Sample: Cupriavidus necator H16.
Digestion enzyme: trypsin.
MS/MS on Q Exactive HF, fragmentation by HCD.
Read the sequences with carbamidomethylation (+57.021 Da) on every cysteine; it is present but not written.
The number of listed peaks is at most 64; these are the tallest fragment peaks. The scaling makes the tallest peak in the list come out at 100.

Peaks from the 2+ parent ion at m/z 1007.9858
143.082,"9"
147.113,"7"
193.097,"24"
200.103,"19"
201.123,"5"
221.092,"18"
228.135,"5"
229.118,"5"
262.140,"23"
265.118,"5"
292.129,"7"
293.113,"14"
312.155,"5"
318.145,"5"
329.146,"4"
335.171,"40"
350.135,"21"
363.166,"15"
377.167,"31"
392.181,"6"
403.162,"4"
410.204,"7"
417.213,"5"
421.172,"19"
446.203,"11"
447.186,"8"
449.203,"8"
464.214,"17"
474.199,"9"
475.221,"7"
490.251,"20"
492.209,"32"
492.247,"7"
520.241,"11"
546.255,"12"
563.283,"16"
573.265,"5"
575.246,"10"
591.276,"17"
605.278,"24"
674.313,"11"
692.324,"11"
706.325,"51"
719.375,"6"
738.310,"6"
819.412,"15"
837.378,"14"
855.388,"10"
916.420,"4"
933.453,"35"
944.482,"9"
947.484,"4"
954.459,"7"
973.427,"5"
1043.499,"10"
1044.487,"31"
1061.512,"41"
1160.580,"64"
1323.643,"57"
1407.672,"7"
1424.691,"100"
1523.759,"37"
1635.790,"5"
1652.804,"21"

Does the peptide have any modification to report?
No modifications to list.

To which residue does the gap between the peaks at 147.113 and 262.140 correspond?
The gap amounts to 115.027; the matching residue is aspartate (D) at residue mass 115.027.

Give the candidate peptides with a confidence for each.
1. AAGYEVTYVQNITDIDDK | confident, 99%

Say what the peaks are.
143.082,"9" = b2+
147.113,"7" = y1+
193.097,"24" = int GY-CO
200.103,"19" = b3+
201.123,"5" = int VT
221.092,"18" = int GY
228.135,"5" = int VQ
229.118,"5" = int EV
262.140,"23" = y2+
265.118,"5" = int TY
292.129,"7" = int AGY
293.113,"14" = int YE
312.155,"5" = unknown
318.145,"5" = unknown
329.146,"4" = unknown
335.171,"40" = a4+
350.135,"21" = int GYE
363.166,"15" = b4+
377.167,"31" = y3+
392.181,"6" = int YEV
403.162,"4" = unknown
410.204,"7" = unknown
417.213,"5" = unknown
421.172,"19" = int AGYE
446.203,"11" = unknown
447.186,"8" = unknown
449.203,"8" = int GYEV
464.214,"17" = a5+
474.199,"9" = b5-H2O+
475.221,"7" = unknown
490.251,"20" = y4+
492.209,"32" = b5+
492.247,"7" = int TYVQ
520.241,"11" = unknown
546.255,"12" = unknown
563.283,"16" = a6+
573.265,"5" = b6-H2O+
575.246,"10" = unknown
591.276,"17" = b6+
605.278,"24" = y5+
674.313,"11" = b7-H2O+
692.324,"11" = b7+
706.325,"51" = y6+
719.375,"6" = unknown
738.310,"6" = unknown
819.412,"15" = y7+
837.378,"14" = b8-H2O+
855.388,"10" = b8+
916.420,"4" = y8-NH3+
933.453,"35" = y8+
944.482,"9" = unknown
947.484,"4" = unknown
954.459,"7" = b9+
973.427,"5" = unknown
1043.499,"10" = y9-H2O+
1044.487,"31" = y9-NH3+
1061.512,"41" = y9+
1160.580,"64" = y10+
1323.643,"57" = y11+
1407.672,"7" = y12-NH3+
1424.691,"100" = y12+
1523.759,"37" = y13+
1635.790,"5" = unknown
1652.804,"21" = y14+

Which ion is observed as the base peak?
You are looking at y12+ at m/z 1424.691, which corresponds to the last 12 residues (TYVQNITDIDDK), charge 1+.